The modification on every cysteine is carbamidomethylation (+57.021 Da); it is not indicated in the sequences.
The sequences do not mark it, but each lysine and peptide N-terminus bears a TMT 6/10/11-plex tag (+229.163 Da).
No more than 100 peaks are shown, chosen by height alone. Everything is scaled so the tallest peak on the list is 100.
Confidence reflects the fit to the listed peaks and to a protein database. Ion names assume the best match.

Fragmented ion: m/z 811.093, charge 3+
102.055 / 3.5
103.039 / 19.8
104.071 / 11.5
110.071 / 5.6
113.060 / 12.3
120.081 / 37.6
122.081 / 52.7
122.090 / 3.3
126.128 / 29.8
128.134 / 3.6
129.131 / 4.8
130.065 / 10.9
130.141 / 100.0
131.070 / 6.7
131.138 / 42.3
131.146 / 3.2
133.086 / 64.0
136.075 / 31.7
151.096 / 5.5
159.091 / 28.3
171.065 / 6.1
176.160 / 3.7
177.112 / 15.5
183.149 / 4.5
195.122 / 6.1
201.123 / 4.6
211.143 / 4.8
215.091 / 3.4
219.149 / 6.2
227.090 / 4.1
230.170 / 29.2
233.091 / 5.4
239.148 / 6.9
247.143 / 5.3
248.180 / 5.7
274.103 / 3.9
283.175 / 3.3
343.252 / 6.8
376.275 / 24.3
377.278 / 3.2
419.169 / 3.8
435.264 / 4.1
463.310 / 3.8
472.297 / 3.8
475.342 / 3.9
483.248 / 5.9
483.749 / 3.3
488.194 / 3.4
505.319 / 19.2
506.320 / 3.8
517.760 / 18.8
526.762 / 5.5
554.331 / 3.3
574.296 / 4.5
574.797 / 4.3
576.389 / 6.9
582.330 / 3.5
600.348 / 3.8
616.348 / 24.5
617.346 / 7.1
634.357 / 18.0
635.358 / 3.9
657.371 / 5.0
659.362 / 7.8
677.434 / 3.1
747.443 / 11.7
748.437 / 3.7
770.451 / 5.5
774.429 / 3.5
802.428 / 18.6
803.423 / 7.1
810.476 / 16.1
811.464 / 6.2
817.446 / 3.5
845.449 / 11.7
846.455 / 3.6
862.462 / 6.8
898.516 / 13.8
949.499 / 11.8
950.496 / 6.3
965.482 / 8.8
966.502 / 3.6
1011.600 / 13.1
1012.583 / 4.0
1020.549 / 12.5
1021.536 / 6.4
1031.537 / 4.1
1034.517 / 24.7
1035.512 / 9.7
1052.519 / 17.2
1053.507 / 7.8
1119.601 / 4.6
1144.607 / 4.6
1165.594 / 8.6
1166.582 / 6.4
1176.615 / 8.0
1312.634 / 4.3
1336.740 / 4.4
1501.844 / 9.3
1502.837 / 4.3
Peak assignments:
376.275: y1
505.319: y2
634.357: y3
747.443: y4
862.462: y5
949.499: y6
1020.549: y7
1119.601: y8
343.252: b1
616.348: b4
802.428: b5
965.482: b6
1052.519: b7
1165.594: b8
845.449: y5-NH3
1034.517: b7-H2O
774.429: a5
274.103: internal SGE
102.055: imm E
120.081: imm F
136.075: imm Y
159.091: imm W
230.170: intact tag
126.128: tag reporter
128.134: tag reporter
129.131: tag reporter
130.141: tag reporter
131.138: tag reporter
131.146: tag reporter
377.278: y1 M+1
506.320: y2 M+1
617.346: b4 M+1
635.358: y3 M+1
846.455: y5-NH3 M+1
950.496: y6 M+1
1035.512: b7-H2O M+1
Best candidate: ISGEWYSIFVASDLEEK (very likely)
Monoisotopic mass: 2430.2724 Da
Matched intensity: 53%
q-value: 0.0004
Taxon: Equus caballus
Observed mass: 2430.257 Da
Residues the ladder does not order: S2-E4

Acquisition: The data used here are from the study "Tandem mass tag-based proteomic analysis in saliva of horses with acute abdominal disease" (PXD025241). Organism: Equus caballus. Conditions of this sample: material: saliva; mixed conditions: acute abdominal disease and healthy horses with pooled internal standard. The proteins had been digested by trypsin. The measurements were made on Q Exactive Plus.